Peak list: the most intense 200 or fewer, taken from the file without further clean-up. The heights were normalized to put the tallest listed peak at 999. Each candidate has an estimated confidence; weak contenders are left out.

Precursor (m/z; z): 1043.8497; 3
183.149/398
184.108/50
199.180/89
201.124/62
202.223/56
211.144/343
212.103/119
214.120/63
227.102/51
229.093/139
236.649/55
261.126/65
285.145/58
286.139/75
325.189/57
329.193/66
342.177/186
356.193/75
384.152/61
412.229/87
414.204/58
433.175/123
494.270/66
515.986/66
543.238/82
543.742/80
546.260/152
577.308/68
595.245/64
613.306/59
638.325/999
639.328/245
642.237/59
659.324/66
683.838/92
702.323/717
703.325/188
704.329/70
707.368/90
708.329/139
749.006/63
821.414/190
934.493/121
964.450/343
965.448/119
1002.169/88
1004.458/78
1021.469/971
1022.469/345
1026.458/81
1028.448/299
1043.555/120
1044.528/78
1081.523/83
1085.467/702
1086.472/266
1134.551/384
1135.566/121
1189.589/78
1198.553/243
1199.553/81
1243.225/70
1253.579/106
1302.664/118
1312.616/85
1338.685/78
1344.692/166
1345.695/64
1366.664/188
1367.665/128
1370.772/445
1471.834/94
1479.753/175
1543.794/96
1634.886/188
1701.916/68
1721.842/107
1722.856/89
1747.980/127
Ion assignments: 329.193 (y(3) +GPR), 702.323 (y(6) +PEM[Oxidation]), 1028.448 (y(9) +PND), 1085.467 (y(10) +G), 543.238 (y(10)²⁺), 1198.553 (y(11) +I), 286.139 (b(3) +GDI), 433.175 (b(4) +M[Oxidation]), 546.260 (b(5) +L), 1026.458 (b(9)), 1253.579 (b(11) +IN), 1366.664 (b(12) +L), 683.838 (b(12)²⁺), 1479.753 (b(13) +L), 1721.842 (b(16) +GAN), 412.229 (y(4)-CH4SO), 638.325 (y(6)-CH4SO), 964.450 (y(9)-CH4SO), 1021.469 (y(10)-CH4SO), 1134.551 (y(11)-CH4SO), 1344.692 (y(13)-CH4SO), 1189.589 (b(11)-CH4SO), 1302.664 (b(12)-CH4SO), 325.189 (int(NPL)), 356.193 (int(LGAN)), 384.152 (int(GPND)), 543.742 (y(10)²⁺ M+1), 639.328 (y(6)-CH4SO M+1), 703.325 (y(6) M+1), 704.329 (y(6) M+2), 965.448 (y(9)-CH4SO M+1), 1022.469 (y(10)-CH4SO M+1), 1086.472 (y(10) M+1), 1199.553 (y(11) M+1), 1345.695 (y(13)-CH4SO M+1), 1367.665 (b(12) M+1), 1722.856 (b(16) M+1)
Matches:
  GDIM[Oxidation]LIDDHINLLGANPLIGPNDPEM[Oxidation]GPR	90%
Calculated mass: 3128.5271 Da
Error: +0.1 ppm
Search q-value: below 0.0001
Species: Chlorobaculum tepidum
Observed mass: 3128.527 Da

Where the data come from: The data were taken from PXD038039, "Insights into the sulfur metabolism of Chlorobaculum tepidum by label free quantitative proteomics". This sample is of Chlorobaculum tepidum TLS origin. Experimental condition: material: whole cell lysate; time: 20 hours post incubation. enzyme=trypsin. Fragmentation mode: HCD.